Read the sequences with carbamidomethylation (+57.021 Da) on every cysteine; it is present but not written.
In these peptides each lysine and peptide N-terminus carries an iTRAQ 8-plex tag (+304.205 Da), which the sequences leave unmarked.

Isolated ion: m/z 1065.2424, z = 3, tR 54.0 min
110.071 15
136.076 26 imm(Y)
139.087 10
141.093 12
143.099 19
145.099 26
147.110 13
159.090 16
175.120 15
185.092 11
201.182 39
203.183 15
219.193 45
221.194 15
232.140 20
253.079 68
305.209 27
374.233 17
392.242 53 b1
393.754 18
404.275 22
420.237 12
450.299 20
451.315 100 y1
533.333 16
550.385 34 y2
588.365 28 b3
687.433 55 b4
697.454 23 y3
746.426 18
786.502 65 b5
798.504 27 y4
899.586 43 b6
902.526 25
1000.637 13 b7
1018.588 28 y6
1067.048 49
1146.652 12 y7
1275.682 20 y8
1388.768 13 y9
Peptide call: SPVVVLTTENFENAIEQGYTFVK (99%)
Mass error: -3.6 ppm | Cleavages seen: 14 of 22 | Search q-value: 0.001 | Organism: Penaeus vannamei | Measured neutral mass: 3192.705 Da

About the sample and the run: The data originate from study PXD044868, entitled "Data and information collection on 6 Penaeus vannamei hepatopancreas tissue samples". The sample analysed here came from Penaeus vannamei. Sample details: material: hepatopancreas; treatment: white spot syndrome virus infection; time: 12 h post infection. The proteins underwent trypsin digestion. Data were collected on Q Exactive HF.